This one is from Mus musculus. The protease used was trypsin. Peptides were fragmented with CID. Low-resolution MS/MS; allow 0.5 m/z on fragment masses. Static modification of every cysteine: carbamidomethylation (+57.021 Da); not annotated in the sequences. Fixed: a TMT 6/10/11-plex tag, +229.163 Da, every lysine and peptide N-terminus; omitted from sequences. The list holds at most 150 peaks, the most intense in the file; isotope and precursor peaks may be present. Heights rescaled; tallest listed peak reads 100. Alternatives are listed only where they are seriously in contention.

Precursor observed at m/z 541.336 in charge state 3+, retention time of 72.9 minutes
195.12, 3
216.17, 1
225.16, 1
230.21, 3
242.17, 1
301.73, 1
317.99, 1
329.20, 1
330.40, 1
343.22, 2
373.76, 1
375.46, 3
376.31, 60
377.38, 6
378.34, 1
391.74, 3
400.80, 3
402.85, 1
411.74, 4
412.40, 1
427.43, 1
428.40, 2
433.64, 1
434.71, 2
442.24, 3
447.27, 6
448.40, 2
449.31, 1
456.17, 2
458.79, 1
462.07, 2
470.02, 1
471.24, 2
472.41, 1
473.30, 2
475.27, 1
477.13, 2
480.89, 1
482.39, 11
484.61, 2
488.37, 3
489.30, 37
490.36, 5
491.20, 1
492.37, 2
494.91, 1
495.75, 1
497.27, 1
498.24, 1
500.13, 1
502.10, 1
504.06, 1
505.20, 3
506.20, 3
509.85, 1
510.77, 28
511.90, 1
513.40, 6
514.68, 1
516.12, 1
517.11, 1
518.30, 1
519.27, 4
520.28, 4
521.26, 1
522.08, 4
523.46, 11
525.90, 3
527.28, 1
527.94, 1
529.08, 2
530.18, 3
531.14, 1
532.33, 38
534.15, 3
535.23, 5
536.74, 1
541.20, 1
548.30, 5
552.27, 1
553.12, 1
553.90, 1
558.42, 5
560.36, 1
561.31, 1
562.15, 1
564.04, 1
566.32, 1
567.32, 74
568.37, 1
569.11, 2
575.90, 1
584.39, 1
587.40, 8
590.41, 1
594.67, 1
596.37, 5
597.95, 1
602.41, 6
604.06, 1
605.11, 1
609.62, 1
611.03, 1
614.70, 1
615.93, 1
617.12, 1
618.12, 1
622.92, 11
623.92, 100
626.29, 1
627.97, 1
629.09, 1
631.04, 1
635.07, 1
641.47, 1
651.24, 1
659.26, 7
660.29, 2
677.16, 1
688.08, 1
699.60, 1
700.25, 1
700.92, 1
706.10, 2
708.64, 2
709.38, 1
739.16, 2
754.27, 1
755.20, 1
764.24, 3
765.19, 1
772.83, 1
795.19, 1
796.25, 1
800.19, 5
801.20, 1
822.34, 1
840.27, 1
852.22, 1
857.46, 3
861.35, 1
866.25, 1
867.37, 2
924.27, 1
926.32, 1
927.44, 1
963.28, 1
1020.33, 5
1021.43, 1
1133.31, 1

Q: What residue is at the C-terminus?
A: K, that is, lysine.

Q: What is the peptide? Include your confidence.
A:
1) VVEATAYGLIK [99%]

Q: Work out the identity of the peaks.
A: 376.31 (y1); 489.30 (y2); 602.41 (y3); 659.26 (y4); 411.74 (y5++); 447.27 (y6++); 400.80 (b6++); 482.39 (b7++); 1020.33 (b8); 510.77 (b8++); 567.32 (b9++); 623.92 (b10++); 471.24 (y2-H2O); 377.38 (y1 iso1); 472.41 (y2-H2O iso1); 490.36 (y2 iso1); 660.29 (y4 iso1); 1021.43 (b8 iso1)

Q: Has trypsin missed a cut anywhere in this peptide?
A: No, none.